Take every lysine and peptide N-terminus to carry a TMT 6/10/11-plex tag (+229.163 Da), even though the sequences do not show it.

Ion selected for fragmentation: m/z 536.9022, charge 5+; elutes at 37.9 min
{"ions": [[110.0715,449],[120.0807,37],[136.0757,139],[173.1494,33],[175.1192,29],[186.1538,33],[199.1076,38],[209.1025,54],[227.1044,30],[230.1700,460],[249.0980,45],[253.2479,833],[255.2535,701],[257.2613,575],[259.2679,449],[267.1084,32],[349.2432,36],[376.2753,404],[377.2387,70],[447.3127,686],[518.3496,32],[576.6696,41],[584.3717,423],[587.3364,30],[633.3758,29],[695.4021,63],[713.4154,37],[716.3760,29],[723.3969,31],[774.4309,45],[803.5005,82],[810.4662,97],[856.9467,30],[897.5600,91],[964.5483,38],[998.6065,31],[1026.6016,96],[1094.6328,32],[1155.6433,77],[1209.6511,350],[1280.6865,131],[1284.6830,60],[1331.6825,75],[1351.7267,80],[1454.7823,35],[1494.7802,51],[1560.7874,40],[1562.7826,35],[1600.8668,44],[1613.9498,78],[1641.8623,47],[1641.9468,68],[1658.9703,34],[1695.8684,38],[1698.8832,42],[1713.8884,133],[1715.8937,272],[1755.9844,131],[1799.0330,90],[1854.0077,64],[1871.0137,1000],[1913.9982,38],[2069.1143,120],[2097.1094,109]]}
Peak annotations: 376.2753: y(1) +K, 447.3127: y(2) +A, 584.3717: y(3) +H, 713.4154: y(4) +E, 810.4662: y(5) +P, 377.2387: b(1) +F, 897.5600: b(3) +YK, 1026.6016: b(4) +E, 1155.6433: b(5) +E, 1284.6830: b(6) +E, 1641.9468: b(7) +K, 1755.9844: b(8) +N, 1871.0137: b(9) +D, 2097.1094: b(11) +PE, 695.4021: y(4)-H2O, 349.2432: a(1), 998.6065: a(4), 1613.9498: a(7), 2069.1143: a(11), 199.1076: PE-CO internal, 209.1025: HA internal, 227.1044: PE internal, 249.0980: EH-H2O internal, 267.1084: EH internal, 587.3364: KND internal, 716.3760: EKND internal, 110.0715: immonium H, 120.0807: immonium F, 136.0757: immonium Y, 230.1700: tag ion
Shortlist: {"FYKEEEKNDPEHAK": 0.99}
Calculated monoisotopic mass: 2679.4680 Da
Matched intensity: 52%
Source protein: Phosphoglycerate kinase (KIW84_010283, A0A9D5B9J8)
Taxon: Pisum sativum
Stretches of unproven order: Y2-K3

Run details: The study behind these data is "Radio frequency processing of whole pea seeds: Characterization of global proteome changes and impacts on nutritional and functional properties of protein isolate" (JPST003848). The sample comes from Lathyrus oleraceus subsp. oleraceus. Experimental condition: material: seed protein isolate. The enzyme used for digestion was trypsin. Spectra were acquired on Q Exactive.